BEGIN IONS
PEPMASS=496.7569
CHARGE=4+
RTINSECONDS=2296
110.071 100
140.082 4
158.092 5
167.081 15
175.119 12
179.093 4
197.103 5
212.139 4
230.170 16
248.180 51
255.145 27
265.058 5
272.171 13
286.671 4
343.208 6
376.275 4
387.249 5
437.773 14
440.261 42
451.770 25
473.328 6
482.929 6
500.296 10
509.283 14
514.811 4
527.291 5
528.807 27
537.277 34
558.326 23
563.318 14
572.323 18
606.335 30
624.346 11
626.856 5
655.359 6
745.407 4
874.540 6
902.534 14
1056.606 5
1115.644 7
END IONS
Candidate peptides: no confident match

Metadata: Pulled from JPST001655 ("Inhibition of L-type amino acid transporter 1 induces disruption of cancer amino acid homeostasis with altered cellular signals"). The sample is from Homo sapiens. Tryptic phosphopeptides enriched by Fe(III)-IMAC, TMT 10-plex labeled, mixed, high pH C18 fractionated; nano LC-MS/MS on Q Exactive, MS2-based TMT quantitation. Recorded for this sample: material: biliary tract cancer cells; strain: KKU-213; time: 30 min; extract: Fe(III)-IMAC phosphopeptide enrichment. Enzymatic digestion was performed using trypsin. Source instrument: Q Exactive.